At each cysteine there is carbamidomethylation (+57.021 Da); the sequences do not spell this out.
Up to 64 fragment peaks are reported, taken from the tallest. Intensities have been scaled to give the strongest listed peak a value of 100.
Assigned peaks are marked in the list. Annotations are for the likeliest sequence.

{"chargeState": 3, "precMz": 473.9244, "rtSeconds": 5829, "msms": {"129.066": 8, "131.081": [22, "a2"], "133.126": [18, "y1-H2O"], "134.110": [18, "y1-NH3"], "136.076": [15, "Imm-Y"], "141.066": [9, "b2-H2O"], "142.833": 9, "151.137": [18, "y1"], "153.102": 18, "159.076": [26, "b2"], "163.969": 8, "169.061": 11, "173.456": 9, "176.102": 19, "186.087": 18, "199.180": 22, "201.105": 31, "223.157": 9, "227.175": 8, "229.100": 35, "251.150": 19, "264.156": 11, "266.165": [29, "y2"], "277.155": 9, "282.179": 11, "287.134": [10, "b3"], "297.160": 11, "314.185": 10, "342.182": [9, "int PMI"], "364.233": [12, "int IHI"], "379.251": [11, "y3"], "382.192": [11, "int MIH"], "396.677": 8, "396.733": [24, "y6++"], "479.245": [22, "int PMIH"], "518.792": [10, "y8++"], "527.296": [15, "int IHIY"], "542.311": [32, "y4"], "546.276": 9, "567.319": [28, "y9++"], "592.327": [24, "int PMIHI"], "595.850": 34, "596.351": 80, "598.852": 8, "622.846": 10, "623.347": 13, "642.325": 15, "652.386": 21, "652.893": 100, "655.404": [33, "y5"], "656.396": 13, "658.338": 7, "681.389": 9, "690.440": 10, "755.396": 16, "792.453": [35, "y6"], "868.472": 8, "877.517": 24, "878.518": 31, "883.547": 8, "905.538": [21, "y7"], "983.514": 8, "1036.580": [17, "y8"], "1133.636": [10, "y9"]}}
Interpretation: TGQPMIHIYLDK(+4)
ID confidence: very strong
Mods: a SILAC label on K12; Chemical formula: C64H98[2H]4N16O18S; Calculated mass: 1418.7530 Da; Mass error: -1.1 ppm; Intensity explained: 40%; Protein match: RNA-binding protein EWS (EWSR1, Q01844); Protein positions: 393-404; Species: Homo sapiens

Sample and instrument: Material from Homo sapiens was analysed. Sample details: strain: HEK293T; material: cells; extract: FLAG pull-down of PP7-tagged RNA. The proteins had been digested by trypsin. Data were collected with HCD fragmentation on Orbitrap Fusion.